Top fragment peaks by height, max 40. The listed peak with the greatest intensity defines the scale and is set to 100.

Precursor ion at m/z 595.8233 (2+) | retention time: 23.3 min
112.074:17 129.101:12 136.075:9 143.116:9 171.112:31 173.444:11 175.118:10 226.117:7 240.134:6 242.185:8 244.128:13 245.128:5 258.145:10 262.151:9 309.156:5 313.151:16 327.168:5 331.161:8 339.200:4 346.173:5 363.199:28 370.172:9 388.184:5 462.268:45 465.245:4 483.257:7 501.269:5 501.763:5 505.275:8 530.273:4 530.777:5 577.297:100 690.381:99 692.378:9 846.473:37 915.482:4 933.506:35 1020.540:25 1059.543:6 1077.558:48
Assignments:
175.118  y1 +R
262.151  y2 +S
363.199  y3 +T
462.268  y4 +V
577.297  y5 +D
690.381  y6 +I
846.473  y7 +K[Formyl]
933.506  y8 +S
1020.540  y9 +S
1077.558  y10 +G
171.112  b2 +LG
258.145  b3 +S
501.269  b5 +SK[Formyl]
465.245  b9++
245.128  y2-NH3
346.173  y3-NH3
915.482  y8-H2O
501.763  y9-H2O++
1059.543  y10-H2O
530.273  y10-H2O++
530.777  y10-NH3++
240.134  b3-H2O
327.168  b4-H2O
483.257  b5-H2O
143.116  a2
226.117  internal SK[Formyl]-H2O
244.128  internal SK[Formyl]
313.151  internal SSK[Formyl]-H2O
331.161  internal SSK[Formyl]
388.184  internal GSSK[Formyl]
Proposed sequence: LGSSK[Formyl]IDVTSR
Confidence: strong, 90%
Could also be: none
Modified residues: formylation on K5
Calculated monoisotopic mass: 1189.6303 Da
Error: +1.5 ppm
Cleavages seen: 10 of 10
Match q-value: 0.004
Organism: Fusobacterium nucleatum
Stretches of unproven order: none

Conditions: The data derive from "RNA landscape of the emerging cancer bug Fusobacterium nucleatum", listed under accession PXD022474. Biological source: Fusobacterium nucleatum subsp. nucleatum ATCC 23726. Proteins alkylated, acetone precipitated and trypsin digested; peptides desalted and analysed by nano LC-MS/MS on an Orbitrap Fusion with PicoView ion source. Digested with trypsin. Instrument: Orbitrap Fusion; fragmentation: HCD.